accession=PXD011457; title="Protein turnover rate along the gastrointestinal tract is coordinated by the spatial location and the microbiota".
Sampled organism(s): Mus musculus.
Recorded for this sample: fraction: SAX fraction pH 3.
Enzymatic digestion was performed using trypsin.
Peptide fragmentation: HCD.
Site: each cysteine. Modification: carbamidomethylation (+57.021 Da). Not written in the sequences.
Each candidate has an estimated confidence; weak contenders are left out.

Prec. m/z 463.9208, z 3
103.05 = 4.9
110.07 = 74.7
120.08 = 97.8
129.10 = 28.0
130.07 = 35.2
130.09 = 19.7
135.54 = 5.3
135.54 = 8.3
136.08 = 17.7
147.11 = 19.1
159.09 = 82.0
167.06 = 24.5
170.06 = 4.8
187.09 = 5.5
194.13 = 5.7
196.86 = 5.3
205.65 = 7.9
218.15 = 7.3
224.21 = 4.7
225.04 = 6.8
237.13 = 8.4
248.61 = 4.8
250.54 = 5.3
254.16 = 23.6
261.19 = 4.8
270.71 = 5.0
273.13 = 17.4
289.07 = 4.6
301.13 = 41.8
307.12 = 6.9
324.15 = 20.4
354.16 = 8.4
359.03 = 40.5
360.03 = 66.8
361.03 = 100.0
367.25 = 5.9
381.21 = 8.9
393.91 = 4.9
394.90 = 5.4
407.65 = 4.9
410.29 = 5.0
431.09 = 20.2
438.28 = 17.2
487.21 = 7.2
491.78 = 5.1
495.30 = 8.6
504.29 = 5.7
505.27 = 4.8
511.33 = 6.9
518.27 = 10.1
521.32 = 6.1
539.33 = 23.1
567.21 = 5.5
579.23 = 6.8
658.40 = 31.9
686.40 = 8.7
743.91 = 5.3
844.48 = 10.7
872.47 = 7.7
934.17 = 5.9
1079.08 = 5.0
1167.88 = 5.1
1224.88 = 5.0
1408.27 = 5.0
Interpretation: PRLATFWHYAK (confidence 0.99)
Modifications: none
Monoisotopic mass: 1388.7353 Da
Error: +3.8 ppm
Protein: ATP synthase F(0) complex subunit g, mitochondrial (Atp5mg, Q9CPQ8)
Protein positions: 25-35
Precursor neutral mass: 1388.741 Da
Peak identities: 120.08 [immonium F], 159.09 [immonium W], 110.07 [immonium H], 301.13 [int HY], 658.40 [a6+], 129.10 [y1-H2O+], 254.16 [b2+], 539.33 [b5+], 324.15 [int WH], 130.09 [y1-NH3+], 147.11 [y1+], 136.08 [immonium Y], 273.13 [int HY-CO], 438.28 [b4+], 844.48 [a7+], 518.27 [y4+], 381.21 [y3+], 686.40 [b6+], 237.13 [b2-NH3+], 872.47 [b7+], 218.15 [y2+], 487.21 [int WHY], 511.33 [a5+], 521.32 [b5-H2O+], 367.25 [b3+], 410.29 [a4+], 505.27 [b8++]